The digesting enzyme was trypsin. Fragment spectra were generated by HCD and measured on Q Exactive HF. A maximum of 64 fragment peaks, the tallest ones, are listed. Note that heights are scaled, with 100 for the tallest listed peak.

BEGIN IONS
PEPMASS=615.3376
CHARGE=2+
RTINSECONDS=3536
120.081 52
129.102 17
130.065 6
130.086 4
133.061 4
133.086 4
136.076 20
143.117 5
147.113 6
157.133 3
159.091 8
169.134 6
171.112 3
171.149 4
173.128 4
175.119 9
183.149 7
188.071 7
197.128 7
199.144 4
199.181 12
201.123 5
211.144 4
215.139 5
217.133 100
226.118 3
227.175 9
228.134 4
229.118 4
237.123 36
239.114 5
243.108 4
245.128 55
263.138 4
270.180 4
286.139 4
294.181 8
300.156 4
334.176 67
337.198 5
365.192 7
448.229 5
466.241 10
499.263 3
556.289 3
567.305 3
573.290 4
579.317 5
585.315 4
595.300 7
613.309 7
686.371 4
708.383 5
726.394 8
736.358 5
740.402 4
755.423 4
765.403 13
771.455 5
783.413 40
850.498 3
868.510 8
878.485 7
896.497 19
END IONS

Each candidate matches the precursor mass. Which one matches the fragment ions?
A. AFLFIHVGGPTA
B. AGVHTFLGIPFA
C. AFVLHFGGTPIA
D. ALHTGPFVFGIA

Which one? B, AGVHTFLGIPFA. Totals of matched b and y ions: 0 for A, 9 for B, 0 for C and 0 for D.

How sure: firm, 99%
Explained peaks:
imm. F	120.081
LG-28 internal	143.117
LG internal	171.112
IP-28 internal	183.149
IP internal	211.144
PF-28 internal	217.133
b3	228.134
y2	237.123
HT internal	239.114
PF internal	245.128
y3	334.176
a4	337.198
b4	365.192
b5-18	448.229
b5	466.241
HTFL internal	499.263
a6	585.315
b6-18	595.300
b6	613.309
b7-18	708.383
b7	726.394
a8	755.423
b8-18	765.403
b8	783.413
b9-18	878.485
b9	896.497